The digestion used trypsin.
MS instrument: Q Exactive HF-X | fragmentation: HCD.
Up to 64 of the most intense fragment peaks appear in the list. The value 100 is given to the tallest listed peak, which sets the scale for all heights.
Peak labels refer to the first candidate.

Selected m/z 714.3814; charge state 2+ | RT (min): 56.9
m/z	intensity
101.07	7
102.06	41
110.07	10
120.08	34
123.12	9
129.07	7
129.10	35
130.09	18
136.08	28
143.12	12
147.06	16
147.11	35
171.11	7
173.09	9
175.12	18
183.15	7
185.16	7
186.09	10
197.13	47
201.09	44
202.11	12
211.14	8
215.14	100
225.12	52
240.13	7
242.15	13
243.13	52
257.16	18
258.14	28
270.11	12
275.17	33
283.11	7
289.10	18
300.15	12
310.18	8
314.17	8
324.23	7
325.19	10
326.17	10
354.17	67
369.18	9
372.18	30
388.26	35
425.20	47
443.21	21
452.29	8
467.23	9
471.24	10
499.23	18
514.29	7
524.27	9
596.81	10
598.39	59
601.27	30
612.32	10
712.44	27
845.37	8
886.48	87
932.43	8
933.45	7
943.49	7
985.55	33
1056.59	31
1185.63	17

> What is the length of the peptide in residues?
It has 12 residues.

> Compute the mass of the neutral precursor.
The value is 1426.748 Da, the product of (m/z − 1.00728) and 2.

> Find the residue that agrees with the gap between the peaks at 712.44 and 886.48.
Difference 174.04, in line with cysteine (C) with propionamide (residue mass 174.05).

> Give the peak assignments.
147.11	y1
275.17	y2
388.26	y3
598.39	y5
712.44	y6
886.48	y7
985.55	y8
1056.59	y9
1185.63	y10
243.13	b2
372.18	b3
443.21	b4
129.10	y1-H2O
130.09	y1-NH3
257.16	y2-H2O
258.14	y2-NH3
225.12	b2-H2O
354.17	b3-H2O
425.20	b4-H2O
524.27	b5-H2O
102.06	a1
215.14	a2
143.12	internal AV-CO
171.11	internal AV
173.09	internal EA-CO
183.15	internal PI-CO
201.09	internal EA
211.14	internal PI
242.15	internal IQ
289.10	internal C(+71.04)N
300.15	internal EAV
314.17	internal LEA
324.23	internal PII
325.19	internal NPI
452.29	internal PIIQ
499.23	internal C(+71.04)NPI
101.07	imm. Q

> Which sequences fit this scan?
ELEAVC(+71.04)NPIIQK
Confidence: 0.90

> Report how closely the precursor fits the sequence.
Theory gives m/z 714.3818; the error is then -0.5 ppm.

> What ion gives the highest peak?
It is a2 at m/z 215.14: the first 2 residues (EL), charge 1+, minus CO.

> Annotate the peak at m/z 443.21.
Assignment for m/z 443.21: b4, i.e. the first 4 residues (ELEA), charge 1+.

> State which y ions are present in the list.
y1, y2, y3, y5, y6, y7, y8, y9 and y10.